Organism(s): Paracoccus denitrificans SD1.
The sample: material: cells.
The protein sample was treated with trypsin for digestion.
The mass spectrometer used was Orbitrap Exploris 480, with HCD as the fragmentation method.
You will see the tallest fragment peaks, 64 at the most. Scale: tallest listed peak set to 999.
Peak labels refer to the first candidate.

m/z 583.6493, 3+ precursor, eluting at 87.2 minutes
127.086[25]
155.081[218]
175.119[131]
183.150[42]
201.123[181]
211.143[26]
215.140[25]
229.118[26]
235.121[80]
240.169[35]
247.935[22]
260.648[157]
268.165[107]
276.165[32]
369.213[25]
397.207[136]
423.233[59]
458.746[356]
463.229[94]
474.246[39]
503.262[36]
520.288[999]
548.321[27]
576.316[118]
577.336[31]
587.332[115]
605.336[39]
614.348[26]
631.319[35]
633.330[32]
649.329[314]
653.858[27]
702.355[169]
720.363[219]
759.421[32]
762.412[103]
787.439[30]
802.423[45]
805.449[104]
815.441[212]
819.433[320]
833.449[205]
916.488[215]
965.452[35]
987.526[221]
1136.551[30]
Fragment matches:
175.119  y1
276.165  y2
423.233  y3
520.288  y4
260.648  y4^2
649.329  y5
762.412  y6
819.433  y7
916.488  y8
458.746  y8^2
229.118  b2
463.229  b4
576.316  b5
633.330  b6
720.363  b7
833.449  b8
987.526  b10
503.262  y4-NH3
631.319  y5-H2O
702.355  b7-H2O
815.441  b8-H2O
201.123  a2
548.321  a5
605.336  a6
127.086  int. PG-CO
155.081  int. PG
183.150  int. LP-CO
211.143  int. LP
268.165  int. LPG
397.207  int. PGIE
Top hit: DLPHLGSLPGIEPFTR - confident
Modifications: none; Formula: C80H125N21O23; Mass error: +0.2 ppm; Share of listed intensity explained: 87%; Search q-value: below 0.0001; Protein: Methylmalonyl-CoA mutase (Pden_3681, A1B8A4); Location: 49-64; Taxon: Paracoccus denitrificans; Precursor neutral mass: 1747.926 Da